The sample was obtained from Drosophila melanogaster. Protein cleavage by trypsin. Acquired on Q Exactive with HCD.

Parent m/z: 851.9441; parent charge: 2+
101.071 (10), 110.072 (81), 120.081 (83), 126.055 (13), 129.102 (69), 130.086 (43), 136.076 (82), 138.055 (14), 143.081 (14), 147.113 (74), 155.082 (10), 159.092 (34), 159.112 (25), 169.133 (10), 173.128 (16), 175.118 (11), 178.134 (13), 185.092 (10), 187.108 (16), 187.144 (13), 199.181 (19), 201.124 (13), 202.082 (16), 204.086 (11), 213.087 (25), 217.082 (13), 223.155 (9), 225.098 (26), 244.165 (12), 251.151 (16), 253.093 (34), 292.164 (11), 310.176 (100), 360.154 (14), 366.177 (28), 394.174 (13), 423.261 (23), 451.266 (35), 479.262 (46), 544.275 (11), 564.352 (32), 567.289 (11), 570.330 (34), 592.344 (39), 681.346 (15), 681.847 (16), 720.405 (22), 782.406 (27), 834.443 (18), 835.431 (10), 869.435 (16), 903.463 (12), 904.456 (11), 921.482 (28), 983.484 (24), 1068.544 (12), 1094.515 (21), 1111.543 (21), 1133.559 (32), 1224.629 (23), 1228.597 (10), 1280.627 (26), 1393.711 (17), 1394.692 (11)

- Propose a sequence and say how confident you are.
  LLDHLQNSPDFLYK
Certainty: near certain, 99%
Could also be: n/a

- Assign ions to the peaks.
  y2 (310.176) | immonium F (120.081) | immonium Y (136.076) | immonium H (110.072) | y1 (147.113) | y1-18 (129.102) | b4 (479.262) | y1-17 (130.086) | b5 (592.344) | a4 (451.266) | DH internal (253.093) | y4 (570.330) | a5 (564.352) | b10 (1133.559) | b8 (921.482) | LDH internal (366.177) | y6 (782.406) | b11 (1280.627) | DH-28 internal (225.098) | PD internal (213.087) | y8 (983.484) | y3 (423.261) | y10 (1224.629) | b6 (720.405) | y9 (1111.543) | y9-17 (1094.515) | a2 (199.181) | b7 (834.443) | b12 (1393.711) | y7 (869.435) | y11^2 isotope (681.847) | NS internal (202.082) | HL internal (251.151) | y11^2 (681.346) | PDF internal (360.154) | b8-18 (903.463) | b10^2 (567.289) | y2-18 (292.164) | b8-17 (904.456) | immonium Q (101.071) | SP internal (185.092) | HL-28 internal (223.155)